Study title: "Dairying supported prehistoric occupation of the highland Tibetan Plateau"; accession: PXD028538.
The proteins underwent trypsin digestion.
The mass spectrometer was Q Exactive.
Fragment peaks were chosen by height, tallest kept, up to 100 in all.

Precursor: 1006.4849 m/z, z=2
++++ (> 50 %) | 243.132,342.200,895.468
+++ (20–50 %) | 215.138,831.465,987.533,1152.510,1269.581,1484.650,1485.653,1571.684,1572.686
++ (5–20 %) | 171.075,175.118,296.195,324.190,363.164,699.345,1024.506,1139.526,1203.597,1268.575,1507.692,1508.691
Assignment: ELVVSSEEDEPVTM(+15.99)YLR (0.99)
Modifications: oxidation on M14
Calculated mass: 2010.9456 Da
Error: +4.8 ppm
Explained intensity: 75%
Bonds covered: 10 of 16
Neutral mass: 2010.955 Da
Order not fixed by the main ion series: E1-L2, S6-E7, P11-V12, T13-L16
Fragment assignments: 175.118 (y1); 215.138 (a2); 243.132 (b2); 324.190 (b3-H2O); 342.200 (b3); 699.345 (y5); 831.465 (y7-CH4SO); 895.468 (y7); 1024.506 (y8); 1139.526 (y9); 1268.575 (y10); 1484.650 (y12); 1485.653 (y12 13C); 1507.692 (y13-CH4SO); 1571.684 (y13); 1572.686 (y13 13C)